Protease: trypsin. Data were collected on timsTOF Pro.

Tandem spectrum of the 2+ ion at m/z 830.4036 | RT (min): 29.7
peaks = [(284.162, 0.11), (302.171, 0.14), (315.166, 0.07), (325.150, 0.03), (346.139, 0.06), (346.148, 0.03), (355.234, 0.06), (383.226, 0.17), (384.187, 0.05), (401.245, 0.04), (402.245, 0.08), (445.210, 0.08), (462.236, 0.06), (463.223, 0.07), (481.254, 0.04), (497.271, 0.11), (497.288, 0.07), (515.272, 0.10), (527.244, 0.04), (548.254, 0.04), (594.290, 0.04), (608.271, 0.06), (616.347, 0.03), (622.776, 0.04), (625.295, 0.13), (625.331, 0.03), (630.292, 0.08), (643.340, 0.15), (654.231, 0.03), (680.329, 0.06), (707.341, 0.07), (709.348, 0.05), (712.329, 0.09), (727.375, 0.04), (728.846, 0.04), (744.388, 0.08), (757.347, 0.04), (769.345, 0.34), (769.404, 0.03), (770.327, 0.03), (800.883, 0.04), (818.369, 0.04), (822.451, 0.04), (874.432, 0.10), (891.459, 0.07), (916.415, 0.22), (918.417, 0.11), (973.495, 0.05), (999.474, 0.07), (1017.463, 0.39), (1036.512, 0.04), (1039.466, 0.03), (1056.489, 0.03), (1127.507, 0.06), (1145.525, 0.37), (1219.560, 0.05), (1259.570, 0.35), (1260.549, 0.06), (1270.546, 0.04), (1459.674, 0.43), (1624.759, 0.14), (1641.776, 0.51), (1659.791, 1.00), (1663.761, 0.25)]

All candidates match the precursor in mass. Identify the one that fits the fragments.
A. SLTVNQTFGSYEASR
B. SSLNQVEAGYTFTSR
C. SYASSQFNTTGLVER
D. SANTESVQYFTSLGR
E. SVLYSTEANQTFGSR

A.

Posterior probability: 99%
Ion assignments: 284.16 = b3-H2O, 302.17 = b3, 315.17 = TVN internal, 383.23 = b4-H2O, 401.25 = b4, 445.21 = y4-NH3, 462.24 = y4, 497.27 = b5-H2O, 608.27 = y5-NH3, 625.30 = y5, 625.33 = b6-H2O, 630.29 = y11++, 643.34 = b6, 712.33 = y6, 727.38 = b7-NH3, 744.39 = b7, 769.35 = y7, 874.43 = b8-NH3, 891.46 = b8, 916.42 = y8, 1017.46 = y9, 1127.51 = y10-H2O, 1145.53 = y10, 1259.57 = y11, 1459.67 = y13, 1659.79 = parent